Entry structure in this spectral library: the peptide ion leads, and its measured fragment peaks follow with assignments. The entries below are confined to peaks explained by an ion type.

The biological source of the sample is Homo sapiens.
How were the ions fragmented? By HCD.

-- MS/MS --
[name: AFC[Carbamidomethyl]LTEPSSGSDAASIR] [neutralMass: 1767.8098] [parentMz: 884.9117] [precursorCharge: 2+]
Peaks
120.081 : 11 "imm(F)"
133.043 : 21 "imm(C(cam))"
173.129 : 10 "internal-SI-CO"
175.119 : 11 "y1"
191.118 : 5 "a2"
201.123 : 3 "internal-SI"
219.113 : 5 "b2"
246.127 : 7 "internal-C[Carbamidomethyl]L-CO"
274.123 : 7 "internal-C[Carbamidomethyl]L"
308.106 : 3 "internal-FC[Carbamidomethyl]"
357.160 : 11 "internal-C[Carbamidomethyl]LT-H2O"
375.170 : 5 "internal-C[Carbamidomethyl]LT"
379.144 : 23 "b3"
517.312 : 13 "y5"
776.394 : 5 "y8"
863.427 : 5 "y9"
950.457 : 4 "y10"
1029.501 : 5 "y11-H2O"
1047.508 : 100 "y11"
1158.543 : 4 "y12-H2O"
1176.557 : 18 "y12"
1277.600 : 24 "y13"
1390.691 : 8 "y14"
Assignment confidence: 99%